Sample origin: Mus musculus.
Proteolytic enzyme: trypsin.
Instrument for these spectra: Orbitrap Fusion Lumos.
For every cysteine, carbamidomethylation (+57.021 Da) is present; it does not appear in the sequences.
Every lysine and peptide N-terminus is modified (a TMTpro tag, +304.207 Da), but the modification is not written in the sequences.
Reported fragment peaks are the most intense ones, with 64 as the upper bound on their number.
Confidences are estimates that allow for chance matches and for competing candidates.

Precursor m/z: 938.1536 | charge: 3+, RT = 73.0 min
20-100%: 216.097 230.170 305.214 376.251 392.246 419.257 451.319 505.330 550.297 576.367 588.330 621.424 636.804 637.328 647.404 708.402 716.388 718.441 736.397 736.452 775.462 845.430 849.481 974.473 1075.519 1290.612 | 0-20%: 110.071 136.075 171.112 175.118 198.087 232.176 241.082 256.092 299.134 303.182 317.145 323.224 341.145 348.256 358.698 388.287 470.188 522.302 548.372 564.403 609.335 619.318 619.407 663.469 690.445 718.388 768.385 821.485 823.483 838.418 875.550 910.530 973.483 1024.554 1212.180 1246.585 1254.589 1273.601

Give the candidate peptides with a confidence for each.
APDQEETNTLVANTSNSN[+0.9840]GLK
Estimated confidence: 99%

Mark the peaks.
int TNT-H2O 299.134; tag ion 305.214; int TNT 317.145; int PDQ 341.145; a1 348.256; b1 376.251; y1 451.319; int PDQE 470.188; y2 564.403; b3 588.330; y3 621.424; b4 716.388; y4-H2O 718.441; y4 736.452; y5 823.483; b5 845.430; b6 974.473; y7 1024.554; b7 1075.519; b9 1290.612

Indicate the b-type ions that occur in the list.
b1, b3, b4, b5, b6, b7 and b9.

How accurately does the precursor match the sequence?
The calculated value is m/z 938.1534, and the resulting error is +0.2 ppm.

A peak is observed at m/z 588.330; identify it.
m/z 588.330, ion b3, the first 3 residues (APD), charge 1+.

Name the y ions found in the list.
y1, y2, y3, y4, y5 and y7.